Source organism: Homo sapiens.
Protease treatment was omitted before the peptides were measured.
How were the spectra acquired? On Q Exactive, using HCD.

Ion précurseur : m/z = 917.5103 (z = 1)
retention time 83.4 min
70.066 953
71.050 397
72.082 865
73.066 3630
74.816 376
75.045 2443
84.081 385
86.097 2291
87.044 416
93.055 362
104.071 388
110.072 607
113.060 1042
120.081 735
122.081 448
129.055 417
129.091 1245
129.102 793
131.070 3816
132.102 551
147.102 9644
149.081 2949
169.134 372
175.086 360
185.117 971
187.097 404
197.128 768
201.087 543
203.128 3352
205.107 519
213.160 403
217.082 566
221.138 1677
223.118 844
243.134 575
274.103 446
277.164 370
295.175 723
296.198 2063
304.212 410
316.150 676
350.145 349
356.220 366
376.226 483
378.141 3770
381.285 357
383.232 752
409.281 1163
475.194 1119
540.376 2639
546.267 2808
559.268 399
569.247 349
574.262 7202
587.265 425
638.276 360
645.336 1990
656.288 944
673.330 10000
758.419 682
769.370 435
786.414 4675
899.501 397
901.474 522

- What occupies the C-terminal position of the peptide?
  Leucine or isoleucine, symbol L/I.

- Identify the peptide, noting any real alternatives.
  #1 [Gln->pyro-Glu]-QEHPVVLL, probability 0.99

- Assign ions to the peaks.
  673.330 [b(6)], 574.262 [b(5)], 786.414 [b(7)], 378.141 [b(3)], 546.267 [a(5)], 540.376 [y(5)], 86.097 [immonium L/I], 296.198 [int(PVV)], 645.336 [a(6)], 409.281 [int(PVVL)], 475.194 [b(4)], 70.066 [immonium P], 72.082 [immonium V], 758.419 [a(7)], 110.072 [immonium H], 132.102 [y(1)], 899.501 [p-H2O], 350.145 [a(3)]